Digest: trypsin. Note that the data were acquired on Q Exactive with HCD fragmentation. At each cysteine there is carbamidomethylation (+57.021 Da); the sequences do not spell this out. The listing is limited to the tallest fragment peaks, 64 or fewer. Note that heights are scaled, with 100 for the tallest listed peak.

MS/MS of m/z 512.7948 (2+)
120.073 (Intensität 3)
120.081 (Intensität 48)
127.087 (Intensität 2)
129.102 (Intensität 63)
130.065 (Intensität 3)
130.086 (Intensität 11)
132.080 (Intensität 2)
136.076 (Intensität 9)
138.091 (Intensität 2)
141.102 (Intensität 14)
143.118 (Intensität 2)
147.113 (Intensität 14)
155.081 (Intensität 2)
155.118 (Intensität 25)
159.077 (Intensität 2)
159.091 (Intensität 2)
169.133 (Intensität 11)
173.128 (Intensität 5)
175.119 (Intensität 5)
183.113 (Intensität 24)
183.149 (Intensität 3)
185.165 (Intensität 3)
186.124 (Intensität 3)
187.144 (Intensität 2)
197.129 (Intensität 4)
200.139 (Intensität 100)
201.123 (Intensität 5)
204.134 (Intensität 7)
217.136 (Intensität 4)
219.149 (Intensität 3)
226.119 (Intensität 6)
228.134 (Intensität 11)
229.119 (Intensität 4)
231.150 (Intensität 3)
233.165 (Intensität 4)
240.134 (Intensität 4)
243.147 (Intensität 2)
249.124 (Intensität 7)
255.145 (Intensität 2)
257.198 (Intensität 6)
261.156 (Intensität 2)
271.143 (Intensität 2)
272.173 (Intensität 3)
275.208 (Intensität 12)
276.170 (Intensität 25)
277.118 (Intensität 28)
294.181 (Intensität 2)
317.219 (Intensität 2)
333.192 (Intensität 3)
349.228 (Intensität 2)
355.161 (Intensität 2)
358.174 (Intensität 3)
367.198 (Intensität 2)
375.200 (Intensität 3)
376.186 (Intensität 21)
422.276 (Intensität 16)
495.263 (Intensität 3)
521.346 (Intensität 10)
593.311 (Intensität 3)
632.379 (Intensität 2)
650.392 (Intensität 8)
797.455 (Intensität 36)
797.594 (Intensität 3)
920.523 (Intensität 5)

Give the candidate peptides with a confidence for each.
* NIFEVFKK (0.99)

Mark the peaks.
ion	m/z
Imm-F	120.081
y1-18	129.102
y1-17	130.086
y1	147.113
a2	200.139
int EV-28	201.123
b2	228.134
int EV	229.119
int FE-28	249.124
y2-18	257.198
y2	275.208
int FK	276.170
int FE	277.118
b3-17	358.174
b3	375.200
int FEV	376.186
y3	422.276
y4	521.346
y5-18	632.379
y5	650.392
y6	797.455

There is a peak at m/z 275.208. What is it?
m/z 275.208 is y2: the last 2 residues (KK), charge 1+.